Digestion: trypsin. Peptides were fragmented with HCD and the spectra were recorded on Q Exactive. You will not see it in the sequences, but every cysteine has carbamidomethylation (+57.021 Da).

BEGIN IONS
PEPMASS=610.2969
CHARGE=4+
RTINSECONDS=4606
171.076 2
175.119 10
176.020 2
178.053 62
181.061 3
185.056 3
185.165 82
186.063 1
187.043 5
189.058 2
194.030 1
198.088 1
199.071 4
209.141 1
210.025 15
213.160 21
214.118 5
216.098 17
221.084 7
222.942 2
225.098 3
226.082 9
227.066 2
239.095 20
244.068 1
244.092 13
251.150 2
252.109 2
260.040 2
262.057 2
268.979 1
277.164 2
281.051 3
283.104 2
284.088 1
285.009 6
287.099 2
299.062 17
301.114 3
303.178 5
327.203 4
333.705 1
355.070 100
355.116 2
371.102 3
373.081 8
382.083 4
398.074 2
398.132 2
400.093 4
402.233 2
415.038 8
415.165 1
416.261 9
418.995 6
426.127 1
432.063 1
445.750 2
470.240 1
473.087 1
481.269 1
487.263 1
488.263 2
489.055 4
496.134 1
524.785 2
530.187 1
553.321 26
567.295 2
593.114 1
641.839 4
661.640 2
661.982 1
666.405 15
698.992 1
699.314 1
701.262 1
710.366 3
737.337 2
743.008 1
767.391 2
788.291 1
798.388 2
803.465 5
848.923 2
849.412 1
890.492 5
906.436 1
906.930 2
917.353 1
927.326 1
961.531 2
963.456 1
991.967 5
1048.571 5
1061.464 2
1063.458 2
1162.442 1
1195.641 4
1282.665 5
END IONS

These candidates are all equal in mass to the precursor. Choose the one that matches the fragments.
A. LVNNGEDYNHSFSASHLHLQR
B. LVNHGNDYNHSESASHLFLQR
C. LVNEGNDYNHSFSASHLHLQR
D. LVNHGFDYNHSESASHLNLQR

Option C, LVNEGNDYNHSFSASHLHLQR. Counting the matched b and y ions gives 24 for A, 5 for B, 27 for C and 5 for D.

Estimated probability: 99%
Ions assigned:
mz,ion
185.17,a2
553.32,y4
213.16,b2
666.41,y5
175.12,y1
416.26,y3
803.47,y6
991.97,y17++
1282.67,y11
1048.57,y9
890.49,y7
303.18,y2
327.20,b3
1195.64,y10
641.84,y11++
301.11,int(NEG)
710.37,y12++
961.53,y8
287.10,int(GND)
524.79,y9++
848.92,y14++
402.23,y6++
661.64,y17+++
906.93,y15++ isotope
283.10,int(NEG-H2O)
445.75,y7++
277.16,y4++
767.39,y13++
481.27,y8++
963.46,y16++
906.44,y15++
333.71,y5++